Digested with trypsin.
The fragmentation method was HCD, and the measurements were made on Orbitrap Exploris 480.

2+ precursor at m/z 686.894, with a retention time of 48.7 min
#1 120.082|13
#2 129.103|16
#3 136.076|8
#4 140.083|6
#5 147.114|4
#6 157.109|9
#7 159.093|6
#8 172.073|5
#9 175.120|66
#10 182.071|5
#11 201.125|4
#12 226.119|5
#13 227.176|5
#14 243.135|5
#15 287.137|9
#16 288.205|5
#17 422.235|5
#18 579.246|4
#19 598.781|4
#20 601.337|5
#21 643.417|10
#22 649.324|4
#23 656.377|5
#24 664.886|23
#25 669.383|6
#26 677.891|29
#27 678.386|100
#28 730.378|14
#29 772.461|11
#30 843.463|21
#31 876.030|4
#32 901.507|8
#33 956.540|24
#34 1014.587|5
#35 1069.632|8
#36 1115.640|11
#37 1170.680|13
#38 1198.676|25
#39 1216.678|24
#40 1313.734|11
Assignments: 157.109 -> y(1)-H2O, 175.120 -> y(1), 227.176 -> int LL, 243.135 -> int LE, 287.137 -> y(2)-NH3, 422.235 -> b(7)++, 601.337 -> b(5), 643.417 -> y(5), 677.891 -> parent-H2O++, 678.386 -> parent-NH3++, 730.378 -> b(6), 772.461 -> y(6), 843.463 -> b(7), 901.507 -> y(7), 956.540 -> b(8), 1014.587 -> y(8), 1069.632 -> b(9), 1115.640 -> y(9), 1170.680 -> a(10), 1198.676 -> b(10), 1216.678 -> y(10)
Match: RTTLEELLIER (prob. 0.99)
PTMs: none
Calculated monoisotopic mass: 1371.7722 Da
Share of listed intensity explained: 75%
Backbone bonds with an ion: 10 of 10
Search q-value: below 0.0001
Stretches of unproven order: none